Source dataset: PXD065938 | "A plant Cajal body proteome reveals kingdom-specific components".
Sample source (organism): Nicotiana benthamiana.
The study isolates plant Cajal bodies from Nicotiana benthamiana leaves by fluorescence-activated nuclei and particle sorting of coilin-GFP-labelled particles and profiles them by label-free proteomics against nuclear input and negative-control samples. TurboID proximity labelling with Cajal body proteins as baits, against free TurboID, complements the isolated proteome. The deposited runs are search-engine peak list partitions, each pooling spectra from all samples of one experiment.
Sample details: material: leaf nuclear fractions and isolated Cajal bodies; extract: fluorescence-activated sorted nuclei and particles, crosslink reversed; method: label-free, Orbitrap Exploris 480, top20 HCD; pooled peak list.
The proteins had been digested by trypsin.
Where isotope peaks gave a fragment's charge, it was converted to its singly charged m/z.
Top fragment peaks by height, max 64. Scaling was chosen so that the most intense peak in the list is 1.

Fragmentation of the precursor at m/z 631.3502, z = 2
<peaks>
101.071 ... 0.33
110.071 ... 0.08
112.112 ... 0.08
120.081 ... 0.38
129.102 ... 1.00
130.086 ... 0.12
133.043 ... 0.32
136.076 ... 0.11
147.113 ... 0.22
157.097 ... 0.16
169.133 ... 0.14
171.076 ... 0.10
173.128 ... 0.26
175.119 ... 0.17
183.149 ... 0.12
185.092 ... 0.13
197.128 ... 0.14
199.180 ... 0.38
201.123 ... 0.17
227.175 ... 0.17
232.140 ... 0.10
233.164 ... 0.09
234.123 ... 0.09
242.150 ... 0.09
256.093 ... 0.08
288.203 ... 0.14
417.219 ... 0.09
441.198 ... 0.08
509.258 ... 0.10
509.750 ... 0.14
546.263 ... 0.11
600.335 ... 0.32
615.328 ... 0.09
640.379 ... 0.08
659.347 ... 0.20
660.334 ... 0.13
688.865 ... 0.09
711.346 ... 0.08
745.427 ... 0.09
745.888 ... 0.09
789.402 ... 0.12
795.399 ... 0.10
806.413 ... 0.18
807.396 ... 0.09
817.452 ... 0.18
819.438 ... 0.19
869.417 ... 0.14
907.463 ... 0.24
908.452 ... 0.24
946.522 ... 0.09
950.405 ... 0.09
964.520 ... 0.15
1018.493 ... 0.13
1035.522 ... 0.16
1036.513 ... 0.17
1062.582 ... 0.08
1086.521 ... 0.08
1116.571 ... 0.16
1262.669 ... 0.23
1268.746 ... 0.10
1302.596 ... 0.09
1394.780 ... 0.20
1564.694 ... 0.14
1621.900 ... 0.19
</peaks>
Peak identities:
y1 175.119
y2 232.140
y4 417.219
y5 546.263
y6 659.347
y7 806.413
y8 907.463
y9 1035.522
b2 227.175
y9-NH3 1018.493
y9-H2O^2 509.258
y9-NH3^2 509.750
a2 199.180
imm. Q 101.071
imm. F 120.081
Proposed sequence: LLQTFLEANGR
Est. probability: 99%
Could also be: -
Modified residues: none
Molecular formula: C56H92N16O17
Precursor mass error: +2.5 ppm
Explained intensity: 28%
Bond coverage: 8 of 10
Measured neutral mass: 1260.686 Da
Order not shown by the fragments: A8-N9